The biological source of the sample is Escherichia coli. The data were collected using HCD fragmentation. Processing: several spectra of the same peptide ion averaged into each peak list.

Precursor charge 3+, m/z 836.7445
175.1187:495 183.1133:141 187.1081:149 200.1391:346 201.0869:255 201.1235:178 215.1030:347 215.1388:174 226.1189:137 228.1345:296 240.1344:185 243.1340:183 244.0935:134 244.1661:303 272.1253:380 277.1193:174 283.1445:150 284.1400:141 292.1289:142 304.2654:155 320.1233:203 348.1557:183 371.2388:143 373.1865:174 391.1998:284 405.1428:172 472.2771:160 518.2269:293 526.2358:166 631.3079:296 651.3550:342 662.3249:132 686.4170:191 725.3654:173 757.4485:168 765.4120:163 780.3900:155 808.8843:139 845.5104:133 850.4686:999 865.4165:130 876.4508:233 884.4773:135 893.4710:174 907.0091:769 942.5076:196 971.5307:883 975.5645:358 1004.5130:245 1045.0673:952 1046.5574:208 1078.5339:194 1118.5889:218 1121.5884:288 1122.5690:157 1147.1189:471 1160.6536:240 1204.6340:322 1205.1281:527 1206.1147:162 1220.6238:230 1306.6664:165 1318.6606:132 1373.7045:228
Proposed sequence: M[+15.9949]EQILPWQN[+0.9840]MVEVIEPFYPK [good]
Molecular formula: C117H174N24O33S2
Explained intensity: 16%
Residues the ladder does not order: M1-Q3, P6-M10, E12-V13, P16-Y18, P19-K20
Ion assignments:
175.1187 495 n/a
183.1133 141 n/a
187.1081 149 n/a
200.1391 346 n/a
201.0869 255 n/a
201.1235 178 n/a
215.1030 347 n/a
215.1388 174 n/a
226.1189 137 n/a
228.1345 296 n/a
240.1344 185 n/a
243.1340 183 n/a
244.0935 134 n/a
244.1661 303 y2
272.1253 380 n/a
277.1193 174 n/a
283.1445 150 n/a
284.1400 141 n/a
292.1289 142 n/a
304.2654 155 n/a
320.1233 203 n/a
348.1557 183 n/a
371.2388 143 n/a
373.1865 174 n/a
391.1998 284 n/a
405.1428 172 b3
472.2771 160 n/a
518.2269 293 b4
526.2358 166 n/a
631.3079 296 b5
651.3550 342 y5
662.3249 132 n/a
686.4170 191 n/a
725.3654 173 y12-NH3++
757.4485 168 n/a
765.4120 163 n/a
780.3900 155 y6
808.8843 139 n/a
845.5104 133 n/a
850.4686 999 n/a
865.4165 130 n/a
876.4508 233 y7-NH3
884.4773 135 n/a
893.4710 174 y7
907.0091 769 n/a
942.5076 196 n/a
971.5307 883 n/a
975.5645 358 n/a
1004.5130 245 n/a
1045.0673 952 n/a
1046.5574 208 n/a
1078.5339 194 n/a
1118.5889 218 n/a
1121.5884 288 y9
1122.5690 157 n/a
1147.1189 471 n/a
1160.6536 240 n/a
1204.6340 322 n/a
1205.1281 527 n/a
1206.1147 162 n/a
1220.6238 230 y10
1306.6664 165 n/a
1318.6606 132 n/a
1373.7045 228 n/a